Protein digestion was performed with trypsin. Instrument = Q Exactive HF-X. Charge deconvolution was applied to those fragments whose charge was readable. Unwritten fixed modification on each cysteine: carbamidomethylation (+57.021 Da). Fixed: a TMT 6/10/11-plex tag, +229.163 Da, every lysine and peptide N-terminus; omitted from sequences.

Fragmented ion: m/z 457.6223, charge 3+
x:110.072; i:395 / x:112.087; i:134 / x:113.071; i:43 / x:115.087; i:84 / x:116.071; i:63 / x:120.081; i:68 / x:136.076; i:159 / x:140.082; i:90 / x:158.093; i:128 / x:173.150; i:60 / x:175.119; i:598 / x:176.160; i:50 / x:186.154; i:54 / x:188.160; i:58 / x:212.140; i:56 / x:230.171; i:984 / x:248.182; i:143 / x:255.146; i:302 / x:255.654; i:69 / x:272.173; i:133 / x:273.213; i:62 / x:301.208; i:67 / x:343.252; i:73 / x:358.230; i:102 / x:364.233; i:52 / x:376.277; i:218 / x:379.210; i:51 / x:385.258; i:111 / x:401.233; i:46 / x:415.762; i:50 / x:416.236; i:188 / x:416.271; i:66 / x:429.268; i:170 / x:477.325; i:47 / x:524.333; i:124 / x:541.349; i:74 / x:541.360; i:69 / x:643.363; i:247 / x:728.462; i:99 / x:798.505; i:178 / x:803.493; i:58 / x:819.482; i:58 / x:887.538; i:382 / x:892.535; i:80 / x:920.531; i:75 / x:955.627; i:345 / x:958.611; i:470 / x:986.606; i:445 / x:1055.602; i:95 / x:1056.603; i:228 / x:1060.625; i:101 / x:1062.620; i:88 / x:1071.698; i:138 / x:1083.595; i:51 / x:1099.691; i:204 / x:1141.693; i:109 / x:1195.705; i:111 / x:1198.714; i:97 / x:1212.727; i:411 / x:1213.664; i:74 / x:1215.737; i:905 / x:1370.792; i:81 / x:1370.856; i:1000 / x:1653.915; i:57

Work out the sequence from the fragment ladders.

The precursor is at m/z 457.6223, its charge is 3+, and its neutral mass is 1369.845 Da.

y series | from C-terminus | start H2O + H+ (19.018):
y1 175.119: +156.101 = R
y2 272.173: +97.054 = P
y3 385.258: +113.085 = L/I
y? 541.349: +156.091 = maybe R, or G + V; order not shown
y? 955.627: +414.278 = maybe G + K(+229.16); order not shown
From the final y ion to the full peptide (MH+): 415.23 = maybe W, or A + D, or E + G, after taking off the terminal +229.16; order not shown

The b-ion series, read from the N-terminus, with a start of 1.007 (one proton):
b1 301.208: +300.201 = A with the terminal +229.16
b2 416.236: +115.028 = D
b? 887.538: +471.302 = maybe K(+229.16) + N; order not shown
b? 986.606: +99.068 = V
b? 1099.691: +113.085 = L/I
From the final b ion to the whole peptide (MH+ minus water): 253.15 = maybe P + R; order not shown

Given the precursor mass, the b ion at 887.538 and the y ion at 541.349 break bonds that are 57.03 apart: G

Partial sequence: AD<gap 414.278>GVLPR. Each L may be isoleucine.

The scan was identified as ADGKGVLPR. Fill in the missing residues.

GK(tmt) accounts for the 414.278 gap (calc. 414.279).
The whole peptide comes to 1369.845 Da, against 1369.845 measured.

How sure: 99%
Fragment assignments: {"prec": 1370.856, "tag ion": 230.171, "y(1)": 175.119, "a(6)": 958.611, "b(6)": 986.606, "b(5)": 887.538, "y(7)": 955.627, "y(2)-NH3": 255.146, "b(7)": 1099.691, "b(2)": 416.236, "a(7)": 1071.698, "R-NH3 immonium": 112.087, "y(2)": 272.173, "y(1)-NH3": 158.093, "y(3)": 385.258, "y(5)": 541.349, "b(1)": 301.208, "a(1)": 273.213, "b(4) 2+": 415.762}